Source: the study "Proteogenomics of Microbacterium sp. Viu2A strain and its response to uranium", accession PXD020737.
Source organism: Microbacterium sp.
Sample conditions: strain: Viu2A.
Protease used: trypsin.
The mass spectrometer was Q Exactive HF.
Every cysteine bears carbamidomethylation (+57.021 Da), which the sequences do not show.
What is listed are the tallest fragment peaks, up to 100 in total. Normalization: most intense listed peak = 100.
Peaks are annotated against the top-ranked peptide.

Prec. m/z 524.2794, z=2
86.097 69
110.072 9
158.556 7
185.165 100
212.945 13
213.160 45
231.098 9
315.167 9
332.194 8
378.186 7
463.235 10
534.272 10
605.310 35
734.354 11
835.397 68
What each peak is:
- 332.194: y3 +QGK
- 463.235: y4 +M
- 534.272: y5 +A
- 605.310: y6 +A
- 734.354: y7 +E
- 835.397: y8 +T
- 213.160: b2 +VL
- 315.167: y3-NH3
- 185.165: a2
- 231.098: int. TE
- 86.097: L/I immonium
Peptide candidates:
1) VLTEAAMQGK	0.99
Cleavages seen: 6 of 9 | Precursor neutral mass: 1046.544 Da | Stretches of unproven order: V1-L2, Q8-K10